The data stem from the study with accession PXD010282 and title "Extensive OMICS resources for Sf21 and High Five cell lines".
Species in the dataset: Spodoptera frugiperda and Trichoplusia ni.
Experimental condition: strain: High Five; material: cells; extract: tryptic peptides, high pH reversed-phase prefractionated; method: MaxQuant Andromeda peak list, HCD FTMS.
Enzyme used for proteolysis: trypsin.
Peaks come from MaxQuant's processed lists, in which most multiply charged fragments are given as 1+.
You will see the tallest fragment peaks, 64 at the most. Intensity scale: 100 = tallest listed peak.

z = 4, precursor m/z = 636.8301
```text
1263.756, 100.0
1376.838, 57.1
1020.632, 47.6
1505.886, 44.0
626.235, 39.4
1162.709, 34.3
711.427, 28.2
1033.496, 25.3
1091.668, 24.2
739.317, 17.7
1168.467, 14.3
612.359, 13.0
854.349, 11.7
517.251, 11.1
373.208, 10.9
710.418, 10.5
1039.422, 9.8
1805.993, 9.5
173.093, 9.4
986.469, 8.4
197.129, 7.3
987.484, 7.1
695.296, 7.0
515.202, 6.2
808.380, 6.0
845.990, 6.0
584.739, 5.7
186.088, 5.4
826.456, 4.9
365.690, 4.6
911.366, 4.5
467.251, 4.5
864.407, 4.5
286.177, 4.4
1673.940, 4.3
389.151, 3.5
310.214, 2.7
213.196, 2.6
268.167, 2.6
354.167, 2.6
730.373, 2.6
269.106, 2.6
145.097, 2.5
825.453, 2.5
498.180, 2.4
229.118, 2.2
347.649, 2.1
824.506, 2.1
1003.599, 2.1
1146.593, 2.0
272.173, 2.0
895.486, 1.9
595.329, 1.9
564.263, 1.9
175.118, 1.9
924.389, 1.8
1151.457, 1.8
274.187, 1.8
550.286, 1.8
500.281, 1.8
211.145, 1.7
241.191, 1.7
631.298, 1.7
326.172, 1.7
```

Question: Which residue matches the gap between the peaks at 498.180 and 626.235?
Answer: Subtraction gives 128.055, which matches the residue mass of glutamine (Q) (128.059).

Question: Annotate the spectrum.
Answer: y1 +R at 175.118, y2 +P at 272.173, y5 +PSR at 612.359, y6 +V at 711.427, y7 +L at 824.506, y9 +PV at 1020.632, y10 +A at 1091.668, y11 +A at 1162.709, y12 +T at 1263.756, y13 +I at 1376.838, y14 +E at 1505.886, y16 2+ +GQ at 845.990, y17 +D at 1805.993, b2 +HM at 269.106, b5 +DGG at 498.180, b6 +Q at 626.235, b7 +I at 739.317, b8 +D at 854.349, b9 +G at 911.366, b10 +Q at 1039.422, b11 +E at 1168.467, b11 2+ at 584.739, y5-NH3 at 595.329, y9-NH3 at 1003.599, y16-NH3 at 1673.940, b11-NH3 at 1151.457, int TA-CO at 145.097, int TA at 173.093, int GQ at 186.088, int PV at 197.129, int ID at 229.118, int APV at 268.167, int ITA at 286.177, int PVL at 310.214

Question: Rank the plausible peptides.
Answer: {"HMDGGQIDGQEITAAPVLVPSRPR": 0.99}

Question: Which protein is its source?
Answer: RNA-binding protein with serine-rich domain 1-A-like isoform X1 (LOC113498912, A0A7E5W2Y7, Trichoplusia ni), residues 209 to 232.

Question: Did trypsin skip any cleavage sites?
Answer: Zero.

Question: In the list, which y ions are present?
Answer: y1, y2, y5, y6, y7, y9, y10, y11, y12, y13, y14, y16 and y17.

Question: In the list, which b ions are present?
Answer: b2, b5, b6, b7, b8, b9, b10 and b11.